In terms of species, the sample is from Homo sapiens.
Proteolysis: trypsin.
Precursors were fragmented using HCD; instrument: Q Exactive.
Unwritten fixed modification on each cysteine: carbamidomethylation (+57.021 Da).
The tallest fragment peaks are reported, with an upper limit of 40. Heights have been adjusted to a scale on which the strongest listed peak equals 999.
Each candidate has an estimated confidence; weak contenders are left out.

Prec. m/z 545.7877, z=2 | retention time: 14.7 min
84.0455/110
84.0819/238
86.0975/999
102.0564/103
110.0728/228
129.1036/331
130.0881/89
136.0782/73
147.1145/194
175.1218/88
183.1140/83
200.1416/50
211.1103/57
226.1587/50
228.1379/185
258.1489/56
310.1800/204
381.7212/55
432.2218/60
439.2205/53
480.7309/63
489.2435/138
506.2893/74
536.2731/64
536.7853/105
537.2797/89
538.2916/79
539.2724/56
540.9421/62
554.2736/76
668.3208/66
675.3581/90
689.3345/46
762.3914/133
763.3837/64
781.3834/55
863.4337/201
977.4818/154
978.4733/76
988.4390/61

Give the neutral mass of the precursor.
The value is 1089.561 Da, the product of (m/z − 1.00728) and 2.

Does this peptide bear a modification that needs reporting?
The answer is no.

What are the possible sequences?
KAEVHESYK 0.99

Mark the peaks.
84.0455 imm. E-H2O; 84.0819 imm. K-NH3; 102.0564 imm. E; 110.0728 imm. H; 129.1036 y1-H2O; 130.0881 y1-NH3; 136.0782 imm. Y; 147.1145 y1; 183.1140 b2-NH3; 200.1416 b2; 310.1800 y2; 536.7853 prec-H2O++; 762.3914 y6; 763.3837 b7-H2O

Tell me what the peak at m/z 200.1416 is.
Ion b2 is the peak at m/z 200.1416: the first 2 residues (KA), charge 1+.

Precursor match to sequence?
The theoretical m/z is 545.7800, which gives an error of +14.1 ppm.

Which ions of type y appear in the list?
y1, y2 and y6.